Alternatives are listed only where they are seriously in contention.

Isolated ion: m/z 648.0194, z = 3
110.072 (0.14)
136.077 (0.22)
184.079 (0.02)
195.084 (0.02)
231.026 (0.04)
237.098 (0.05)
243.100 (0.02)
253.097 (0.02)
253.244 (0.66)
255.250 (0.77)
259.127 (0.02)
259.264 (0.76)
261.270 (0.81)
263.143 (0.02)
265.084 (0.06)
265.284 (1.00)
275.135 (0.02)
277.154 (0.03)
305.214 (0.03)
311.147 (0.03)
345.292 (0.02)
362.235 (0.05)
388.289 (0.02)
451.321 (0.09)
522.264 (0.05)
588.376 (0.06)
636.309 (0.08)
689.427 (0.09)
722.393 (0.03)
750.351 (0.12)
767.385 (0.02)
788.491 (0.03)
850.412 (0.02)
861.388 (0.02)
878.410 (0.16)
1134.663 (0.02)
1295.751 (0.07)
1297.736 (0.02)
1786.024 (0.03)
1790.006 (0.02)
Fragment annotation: 110.072 = H immonium, 136.077 = Y immonium, 305.214 = intact tag, 362.235 = b1+, 451.321 = y1+, 522.264 = b2+, 588.376 = y2+, 636.309 = b3+, 689.427 = y3+, 750.351 = b4+, 788.491 = y4+, 850.412 = a5+, 861.388 = b5-NH3+, 878.410 = b5+
Candidate: [TMTpro]-GC[Carbamidomethyl]NNQYLVTHK[TMTpro], confident, 99%
Modified residues: a TMTpro tag on the N-terminus, carbamidomethylation on C2 and a TMTpro tag on K11 | Mass error: -1.2 ppm | Taxon: Cricetulus griseus | Precursor neutral mass: 1941.036 Da | Order not shown by the fragments: Y6-L7

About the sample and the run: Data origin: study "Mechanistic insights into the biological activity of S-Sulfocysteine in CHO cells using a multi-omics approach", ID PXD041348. This sample is of Cricetulus griseus origin. Experimental condition: run type: fraction series; strain: CHO-K1 GS; material: cells; extract: tryptic peptides, high pH reversed-phase fraction; fraction: fraction 3. Proteins were proteolysed with trypsin. Recorded on timsTOF Pro.